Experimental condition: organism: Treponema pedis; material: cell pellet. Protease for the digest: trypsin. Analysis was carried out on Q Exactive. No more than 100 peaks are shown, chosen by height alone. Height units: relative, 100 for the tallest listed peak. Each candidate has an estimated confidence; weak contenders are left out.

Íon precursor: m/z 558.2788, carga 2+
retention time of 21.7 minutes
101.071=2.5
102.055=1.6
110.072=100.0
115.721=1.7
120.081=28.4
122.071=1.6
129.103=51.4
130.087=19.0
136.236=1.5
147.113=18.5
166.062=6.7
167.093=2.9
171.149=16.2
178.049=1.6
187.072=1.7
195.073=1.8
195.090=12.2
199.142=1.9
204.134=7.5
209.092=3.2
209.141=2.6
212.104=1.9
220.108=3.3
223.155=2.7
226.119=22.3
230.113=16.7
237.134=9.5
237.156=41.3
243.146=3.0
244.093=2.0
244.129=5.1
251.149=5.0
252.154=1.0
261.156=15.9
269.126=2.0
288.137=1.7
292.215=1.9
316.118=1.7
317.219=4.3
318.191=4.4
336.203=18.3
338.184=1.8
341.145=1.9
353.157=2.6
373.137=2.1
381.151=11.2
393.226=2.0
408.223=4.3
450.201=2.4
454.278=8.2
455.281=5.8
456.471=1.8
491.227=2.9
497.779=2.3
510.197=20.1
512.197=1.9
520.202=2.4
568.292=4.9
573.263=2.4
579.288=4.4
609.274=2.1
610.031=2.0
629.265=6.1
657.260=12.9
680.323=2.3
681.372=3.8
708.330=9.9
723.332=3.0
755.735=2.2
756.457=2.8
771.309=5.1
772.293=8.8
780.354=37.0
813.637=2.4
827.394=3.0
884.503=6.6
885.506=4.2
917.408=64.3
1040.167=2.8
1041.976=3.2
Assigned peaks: 147.113 y1, 261.156 y2, 408.223 y3, 723.332 y6, 780.354 y7, 917.408 y8, 199.142 b2, 336.203 b3, 393.226 b4, 579.288 b6, 708.330 b7, 129.103 y1-18, 130.087 y1-17, 243.146 y2-18, 244.129 y2-17, 450.201 y8-18^2, 318.191 b3-18, 171.149 a2, 187.072 int GE, 209.141 int VH-28, 237.134 int VH, 244.093 int GGE, 373.137 int GGEE, 381.151 int HGGE, 520.202 int EEFN, 102.055 immonium E, 110.072 immonium H, 120.081 immonium F
Possible sequences: {"VVHGGEEFNK": 0.99}
Modified residues: none
Formula: C49H74N14O16
Matched intensity: 62%
Bond coverage: 7 of 9
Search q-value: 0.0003
Stretches of unproven order: G5-E6